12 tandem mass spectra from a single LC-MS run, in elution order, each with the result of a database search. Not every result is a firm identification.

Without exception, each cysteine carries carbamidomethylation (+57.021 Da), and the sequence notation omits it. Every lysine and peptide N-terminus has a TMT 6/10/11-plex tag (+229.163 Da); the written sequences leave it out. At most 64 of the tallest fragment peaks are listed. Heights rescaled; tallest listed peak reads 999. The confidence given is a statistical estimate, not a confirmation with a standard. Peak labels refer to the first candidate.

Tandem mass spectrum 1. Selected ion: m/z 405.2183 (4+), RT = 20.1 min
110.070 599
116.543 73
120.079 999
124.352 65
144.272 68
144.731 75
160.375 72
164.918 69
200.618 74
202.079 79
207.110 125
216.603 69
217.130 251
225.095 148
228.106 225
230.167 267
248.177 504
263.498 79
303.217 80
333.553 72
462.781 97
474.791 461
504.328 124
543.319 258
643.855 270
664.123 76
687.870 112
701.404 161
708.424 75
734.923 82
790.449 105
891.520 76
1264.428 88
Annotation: nothing assigned
Top candidate: no peptide assigned

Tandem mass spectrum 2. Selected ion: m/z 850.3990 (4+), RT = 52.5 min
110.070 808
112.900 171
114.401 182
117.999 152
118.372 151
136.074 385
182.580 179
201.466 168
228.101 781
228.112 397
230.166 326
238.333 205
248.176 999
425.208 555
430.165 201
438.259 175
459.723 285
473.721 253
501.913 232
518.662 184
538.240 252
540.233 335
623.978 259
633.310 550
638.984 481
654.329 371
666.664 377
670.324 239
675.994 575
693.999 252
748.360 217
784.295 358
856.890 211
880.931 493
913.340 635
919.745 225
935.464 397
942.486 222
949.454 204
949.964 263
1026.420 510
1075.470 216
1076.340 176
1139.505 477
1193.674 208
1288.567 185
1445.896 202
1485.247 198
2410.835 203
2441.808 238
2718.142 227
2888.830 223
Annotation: nothing assigned
Top candidate: no confident match

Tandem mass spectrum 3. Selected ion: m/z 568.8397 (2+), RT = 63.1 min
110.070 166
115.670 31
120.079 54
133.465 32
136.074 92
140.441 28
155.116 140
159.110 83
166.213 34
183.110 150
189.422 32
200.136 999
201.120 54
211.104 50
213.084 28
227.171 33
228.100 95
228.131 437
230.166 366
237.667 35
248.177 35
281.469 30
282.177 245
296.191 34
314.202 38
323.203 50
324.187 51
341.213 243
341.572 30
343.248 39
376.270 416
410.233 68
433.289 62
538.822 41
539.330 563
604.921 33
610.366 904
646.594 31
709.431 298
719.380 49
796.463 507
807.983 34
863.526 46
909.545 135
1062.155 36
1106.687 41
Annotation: nothing assigned
Top candidate: unassigned

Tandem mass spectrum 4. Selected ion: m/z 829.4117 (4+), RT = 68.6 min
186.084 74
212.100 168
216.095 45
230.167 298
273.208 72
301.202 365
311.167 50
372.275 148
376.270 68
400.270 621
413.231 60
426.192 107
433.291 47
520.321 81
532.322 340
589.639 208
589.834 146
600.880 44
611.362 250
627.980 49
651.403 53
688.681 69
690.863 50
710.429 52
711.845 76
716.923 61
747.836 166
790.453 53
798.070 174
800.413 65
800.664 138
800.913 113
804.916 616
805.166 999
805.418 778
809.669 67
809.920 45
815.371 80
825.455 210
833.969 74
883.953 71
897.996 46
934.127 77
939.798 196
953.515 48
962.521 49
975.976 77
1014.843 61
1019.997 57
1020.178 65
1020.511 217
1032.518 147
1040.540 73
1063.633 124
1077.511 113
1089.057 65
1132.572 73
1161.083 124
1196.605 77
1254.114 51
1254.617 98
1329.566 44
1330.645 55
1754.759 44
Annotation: nothing assigned
Top candidate: not identified

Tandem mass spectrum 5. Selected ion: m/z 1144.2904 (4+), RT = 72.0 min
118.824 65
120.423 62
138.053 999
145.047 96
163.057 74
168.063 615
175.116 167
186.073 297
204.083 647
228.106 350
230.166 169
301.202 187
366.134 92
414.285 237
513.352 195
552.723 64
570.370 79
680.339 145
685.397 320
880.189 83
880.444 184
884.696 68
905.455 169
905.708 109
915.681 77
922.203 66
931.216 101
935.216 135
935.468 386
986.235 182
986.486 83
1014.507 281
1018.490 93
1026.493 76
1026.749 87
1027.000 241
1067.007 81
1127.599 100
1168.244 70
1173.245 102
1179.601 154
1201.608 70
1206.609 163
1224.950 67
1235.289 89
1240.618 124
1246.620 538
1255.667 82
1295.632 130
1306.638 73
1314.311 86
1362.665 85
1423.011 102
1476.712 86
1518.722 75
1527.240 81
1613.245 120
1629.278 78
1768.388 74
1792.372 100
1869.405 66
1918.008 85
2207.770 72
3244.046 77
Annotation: nothing assigned
Top candidate: no reliable match

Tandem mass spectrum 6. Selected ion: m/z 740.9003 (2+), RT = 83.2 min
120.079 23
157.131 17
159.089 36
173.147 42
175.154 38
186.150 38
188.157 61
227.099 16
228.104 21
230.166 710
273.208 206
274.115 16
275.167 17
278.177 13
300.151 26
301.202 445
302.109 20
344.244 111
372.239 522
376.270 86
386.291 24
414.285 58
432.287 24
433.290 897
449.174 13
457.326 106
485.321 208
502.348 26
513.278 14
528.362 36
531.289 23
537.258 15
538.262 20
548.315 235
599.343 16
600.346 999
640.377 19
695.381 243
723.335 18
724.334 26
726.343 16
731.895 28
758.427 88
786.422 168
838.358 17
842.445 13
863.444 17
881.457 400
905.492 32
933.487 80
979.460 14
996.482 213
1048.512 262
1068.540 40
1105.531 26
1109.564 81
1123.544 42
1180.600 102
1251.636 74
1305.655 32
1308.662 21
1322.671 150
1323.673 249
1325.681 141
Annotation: 376.270 [y1], 433.290 [y2], 548.315 [y3], 695.381 [y4], 881.457 [y5], 996.482 [y6], 1109.564 [y7], 1180.600 [y8], 301.202 [b1], 372.239 [b2], 485.321 [b3], 600.346 [b4], 786.422 [b5], 933.487 [b6], 1048.512 [b7], 1105.531 [b8], 531.289 [y3-NH3], 863.444 [y5-H2O], 979.460 [y6-NH3], 273.208 [a1], 344.244 [a2], 457.326 [a3], 758.427 [a5], 905.492 [a6], 731.895 [prec-H2O²⁺], 274.115 [DW-CO internal], 300.151 [AID internal], 302.109 [DW internal], 449.174 [DWF internal], 120.079 [Imm-F], 159.089 [Imm-W], 230.166 [tag ion]
Top candidate: AAIDWFDGK - 0.98
Formula: C64[13C]8H107N13[15N]2O18; Order not shown by the fragments: none

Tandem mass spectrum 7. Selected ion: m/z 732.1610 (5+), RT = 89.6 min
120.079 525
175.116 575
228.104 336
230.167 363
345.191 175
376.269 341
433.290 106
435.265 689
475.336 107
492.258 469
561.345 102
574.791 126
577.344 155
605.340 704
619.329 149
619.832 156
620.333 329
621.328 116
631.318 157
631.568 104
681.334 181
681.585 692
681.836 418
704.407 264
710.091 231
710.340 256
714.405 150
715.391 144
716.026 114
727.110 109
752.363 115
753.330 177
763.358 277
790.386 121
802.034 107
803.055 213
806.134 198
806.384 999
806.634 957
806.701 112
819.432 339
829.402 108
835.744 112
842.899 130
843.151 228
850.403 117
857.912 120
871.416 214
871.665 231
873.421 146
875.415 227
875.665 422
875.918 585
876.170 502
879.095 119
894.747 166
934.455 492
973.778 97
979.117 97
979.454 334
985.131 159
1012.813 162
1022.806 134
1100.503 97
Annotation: nothing assigned
Top candidate: no reliable match

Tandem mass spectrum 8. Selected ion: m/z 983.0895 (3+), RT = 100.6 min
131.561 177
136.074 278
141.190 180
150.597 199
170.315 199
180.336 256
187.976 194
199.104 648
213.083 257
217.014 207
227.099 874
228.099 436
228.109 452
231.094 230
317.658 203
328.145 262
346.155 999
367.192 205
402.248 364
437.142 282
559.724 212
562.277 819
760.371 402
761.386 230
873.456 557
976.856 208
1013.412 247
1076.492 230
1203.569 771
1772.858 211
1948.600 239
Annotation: nothing assigned
Top candidate: no peptide assigned

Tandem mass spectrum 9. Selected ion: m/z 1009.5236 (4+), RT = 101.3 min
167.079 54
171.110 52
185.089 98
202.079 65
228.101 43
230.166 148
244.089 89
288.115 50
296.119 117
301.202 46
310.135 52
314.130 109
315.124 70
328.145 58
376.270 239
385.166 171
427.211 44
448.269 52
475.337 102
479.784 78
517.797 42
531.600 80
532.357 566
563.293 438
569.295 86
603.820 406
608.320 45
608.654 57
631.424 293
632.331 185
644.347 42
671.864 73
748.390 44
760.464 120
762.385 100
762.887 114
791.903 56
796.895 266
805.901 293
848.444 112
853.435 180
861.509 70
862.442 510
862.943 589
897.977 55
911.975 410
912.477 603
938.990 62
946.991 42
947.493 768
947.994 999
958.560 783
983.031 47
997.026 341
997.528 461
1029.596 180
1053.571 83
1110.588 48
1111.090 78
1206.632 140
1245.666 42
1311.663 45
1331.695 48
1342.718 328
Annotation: nothing assigned
Top candidate: no reliable match

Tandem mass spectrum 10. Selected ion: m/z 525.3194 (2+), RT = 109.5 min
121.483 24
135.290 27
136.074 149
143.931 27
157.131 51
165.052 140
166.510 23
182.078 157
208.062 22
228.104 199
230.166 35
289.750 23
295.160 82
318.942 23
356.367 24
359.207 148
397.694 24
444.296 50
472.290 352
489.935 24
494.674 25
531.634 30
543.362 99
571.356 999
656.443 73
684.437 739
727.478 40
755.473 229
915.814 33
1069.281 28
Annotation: nothing assigned
Top candidate: unknown

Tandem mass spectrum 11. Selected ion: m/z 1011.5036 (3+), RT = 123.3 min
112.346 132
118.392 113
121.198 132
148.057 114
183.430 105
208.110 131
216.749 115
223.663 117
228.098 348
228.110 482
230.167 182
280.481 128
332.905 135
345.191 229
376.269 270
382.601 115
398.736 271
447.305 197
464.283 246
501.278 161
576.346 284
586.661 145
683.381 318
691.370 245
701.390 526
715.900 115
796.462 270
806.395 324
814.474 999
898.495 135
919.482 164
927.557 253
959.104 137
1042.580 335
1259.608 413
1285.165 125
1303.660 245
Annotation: nothing assigned
Top candidate: unassigned

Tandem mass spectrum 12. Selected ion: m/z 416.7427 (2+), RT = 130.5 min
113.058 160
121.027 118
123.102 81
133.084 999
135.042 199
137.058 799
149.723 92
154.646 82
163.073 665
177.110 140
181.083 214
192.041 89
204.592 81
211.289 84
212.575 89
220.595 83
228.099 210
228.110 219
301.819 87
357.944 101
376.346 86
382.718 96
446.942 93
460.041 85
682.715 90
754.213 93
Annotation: nothing assigned
Top candidate: no peptide assigned

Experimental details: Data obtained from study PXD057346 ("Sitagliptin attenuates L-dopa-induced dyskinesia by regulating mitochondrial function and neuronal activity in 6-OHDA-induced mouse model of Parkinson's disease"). The sample analysed here came from Mus musculus. The sample: run type: fraction series; material: striatum; mixed conditions: vehicle + L-dopa and sitagliptin + L-dopa; fraction: fraction 05. Cleavage enzyme: trypsin. Fragmentation was carried out by HCD, with Orbitrap Exploris 240 as the instrument.